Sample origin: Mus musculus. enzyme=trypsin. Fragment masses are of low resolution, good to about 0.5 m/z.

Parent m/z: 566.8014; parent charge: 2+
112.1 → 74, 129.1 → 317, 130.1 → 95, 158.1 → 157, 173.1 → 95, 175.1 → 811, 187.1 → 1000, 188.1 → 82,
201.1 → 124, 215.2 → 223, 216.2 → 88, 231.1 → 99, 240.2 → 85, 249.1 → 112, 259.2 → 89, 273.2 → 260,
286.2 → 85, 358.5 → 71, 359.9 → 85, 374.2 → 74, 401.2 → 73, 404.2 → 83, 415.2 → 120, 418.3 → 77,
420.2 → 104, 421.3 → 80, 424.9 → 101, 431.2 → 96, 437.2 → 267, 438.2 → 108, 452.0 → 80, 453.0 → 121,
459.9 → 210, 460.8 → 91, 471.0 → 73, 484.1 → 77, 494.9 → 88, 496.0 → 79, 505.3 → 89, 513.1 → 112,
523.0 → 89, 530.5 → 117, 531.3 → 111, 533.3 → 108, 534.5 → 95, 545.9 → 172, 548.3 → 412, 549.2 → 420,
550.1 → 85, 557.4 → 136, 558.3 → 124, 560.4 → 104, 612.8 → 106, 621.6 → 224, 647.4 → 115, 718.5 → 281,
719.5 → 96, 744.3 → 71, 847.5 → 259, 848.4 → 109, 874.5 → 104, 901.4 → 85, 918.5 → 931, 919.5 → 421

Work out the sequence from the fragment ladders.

Taking the precursor at m/z 566.8014 with its charge of 2+, we get a neutral mass of 1131.588 Da.

The y series is read from the C-terminus and starts from water plus a proton (19.018):
y1 175.1: +156.1 = R
y3 404.2: +229.1 = a gap (could be D + N, or K/Q + T, in either order)
y4 533.3: +129.1 = E
y5 647.4: +114.1 = N
y6 718.5: +71.1 = A
y7 847.5: +129.0 = E
y8 918.5: +71.0 = A
Last y ion to whole peptide (MH+): 214.1 = a gap (could be D + V, or L/I + T, in either order)

b-ion ladder, read starting at the N-terminus, from a single proton (1.007):
b2 215.2: +214.2 = a gap (could be D + V, or L/I + T, in either order)
b3 286.2: +71.0 = A
b4 415.2: +129.0 = E

Putting the steps together: {214.2}AEANE{229.1}R. This is not a full sequence.

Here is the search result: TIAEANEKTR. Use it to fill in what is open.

214.2 Da is TI, whose residues add up to 214.132.
229.1 Da is KT, whose residues add up to 229.143.
Calculated mass 1131.588 Da; observed 1131.588 Da.

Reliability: firm, 99%
Ion assignments:
175.1,y1
187.1,a2
215.2,b2
259.2,y2-NH3
286.2,b3
359.9,y6++
404.2,y3
415.2,b4
459.9,y8++
533.3,y4
647.4,y5
718.5,y6
719.5,y6 13C
847.5,y7
848.4,y7 13C
918.5,y8
919.5,y8 13C